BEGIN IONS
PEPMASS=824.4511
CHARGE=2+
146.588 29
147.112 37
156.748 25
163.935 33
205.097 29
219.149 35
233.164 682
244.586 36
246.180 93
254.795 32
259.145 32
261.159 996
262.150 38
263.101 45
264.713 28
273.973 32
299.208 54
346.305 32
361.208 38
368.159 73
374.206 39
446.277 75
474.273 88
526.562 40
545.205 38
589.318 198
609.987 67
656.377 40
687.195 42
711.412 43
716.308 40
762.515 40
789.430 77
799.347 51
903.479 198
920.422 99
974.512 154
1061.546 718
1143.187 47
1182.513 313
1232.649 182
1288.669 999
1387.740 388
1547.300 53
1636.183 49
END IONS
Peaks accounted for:
* 147.112 = y1
* 233.164 = a2
* 246.180 = y2
* 261.159 = b2
* 361.208 = y3
* 446.277 = a5
* 474.273 = b5
* 589.318 = y5
* 656.377 = b7-H2O
* 789.430 = y7
* 903.479 = y8
* 974.512 = y9
* 1061.546 = y10
* 1288.669 = y13
* 1387.740 = y14
Best match: IFVGGLSANTVVEDVK
Estimated probability: 0.99
Calculated mass: 1646.8879 Da
Precursor mass error: -0.2 ppm
Share of listed intensity explained: 74%
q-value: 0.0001
Precursor neutral mass: 1646.888 Da
Order taken from the database: I1-F2, T10-V11, V12-E13

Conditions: Sample organism: Mus musculus. Sample conditions: material: RNA pull-down eluate from differentiated neuronal cell lysate; extract: desthiobiotinylated RNA affinity purification. The proteins had been digested by trypsin. Acquisition was done on Q Exactive HF. Fragment m/z values are singly charged equivalents where a charge could be assigned, and as recorded otherwise.